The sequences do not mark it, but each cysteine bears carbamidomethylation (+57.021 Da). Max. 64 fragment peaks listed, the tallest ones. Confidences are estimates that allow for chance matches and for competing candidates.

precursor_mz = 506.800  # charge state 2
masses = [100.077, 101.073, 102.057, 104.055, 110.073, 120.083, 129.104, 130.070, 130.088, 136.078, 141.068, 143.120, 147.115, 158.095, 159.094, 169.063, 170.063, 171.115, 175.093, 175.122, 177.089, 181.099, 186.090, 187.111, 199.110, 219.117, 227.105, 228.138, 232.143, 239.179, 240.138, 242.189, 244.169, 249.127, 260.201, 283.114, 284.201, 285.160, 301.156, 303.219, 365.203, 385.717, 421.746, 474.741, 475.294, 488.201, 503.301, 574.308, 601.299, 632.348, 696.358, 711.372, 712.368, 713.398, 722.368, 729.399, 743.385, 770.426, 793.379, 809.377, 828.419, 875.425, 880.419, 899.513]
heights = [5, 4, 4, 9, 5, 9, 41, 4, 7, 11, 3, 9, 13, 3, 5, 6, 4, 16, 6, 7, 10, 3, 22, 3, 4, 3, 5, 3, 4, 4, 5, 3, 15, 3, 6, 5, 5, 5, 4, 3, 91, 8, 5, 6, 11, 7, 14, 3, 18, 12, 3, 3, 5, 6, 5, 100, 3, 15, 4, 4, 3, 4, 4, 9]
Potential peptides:
#1 IGIPEAERK, probability 0.99
Monoisotopic mass: 1011.5713 Da; Intensity explained: 54%; Measured neutral mass: 1011.585 Da; Residues the ladder does not order: A6-E7
Fragment ions:
m/z 102.057: imm. E
m/z 129.104: y1-18
m/z 130.088: y1-17
m/z 143.120: a2
m/z 147.115: y1
m/z 171.115: b2
m/z 199.110: int. PE-28
m/z 227.105: int. PE
m/z 284.201: b3
m/z 303.219: y2
m/z 365.203: y6^2+
m/z 421.746: y7^2+
m/z 503.301: y4
m/z 632.348: y5
m/z 712.368: y6-17
m/z 729.399: y6
m/z 899.513: y8

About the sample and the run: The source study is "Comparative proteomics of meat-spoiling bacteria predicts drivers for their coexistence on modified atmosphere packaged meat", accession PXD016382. The sample: material: bacterial cells; medium: meat simulation medium; time: exponential growth phase. The digestion used trypsin. These are HCD spectra acquired on Q Exactive HF-X.